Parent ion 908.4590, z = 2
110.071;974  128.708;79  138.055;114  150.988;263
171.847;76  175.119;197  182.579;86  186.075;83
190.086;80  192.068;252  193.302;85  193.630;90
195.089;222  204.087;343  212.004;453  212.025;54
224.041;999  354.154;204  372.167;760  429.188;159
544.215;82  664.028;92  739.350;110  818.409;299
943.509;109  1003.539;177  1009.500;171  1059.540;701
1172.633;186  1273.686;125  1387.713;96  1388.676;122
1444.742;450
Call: AYHGNTLGALSATGQAQR
Match confidence: fairly high, 90%
Modified residues: none
Mass error: +0.6 ppm
Matched intensity: 54%
Bond coverage: 7 of 17
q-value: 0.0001
Protein: Uncharacterized aminotransferase YhxA (yhxA, P33189)
Species: Bacillus subtilis
Measured neutral mass: 1814.903 Da
Residues whose order the peaks leave open: A1-H3, G8-L10, S11-Q17
Fragment annotation:
110.071 H immonium
175.119 y_1
195.089 int(HG)
354.154 b_3-H2O
372.167 b_3
429.188 b_4
739.350 b_7-H2O
818.409 y_8
1059.540 y_11
1172.633 y_12
1273.686 y_13
1387.713 y_14
1444.742 y_15

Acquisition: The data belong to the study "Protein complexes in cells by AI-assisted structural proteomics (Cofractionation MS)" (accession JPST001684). The origin of the sample is Bacillus subtilis subsp. subtilis str. 168. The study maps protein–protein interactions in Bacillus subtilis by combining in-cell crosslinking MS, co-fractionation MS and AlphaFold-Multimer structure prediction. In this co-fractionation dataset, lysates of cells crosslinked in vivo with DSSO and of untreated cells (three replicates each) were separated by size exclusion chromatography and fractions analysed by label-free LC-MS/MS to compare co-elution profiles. Recorded for this sample: strain: 168. The digestion used trypsin. Which instrument? Q Exactive.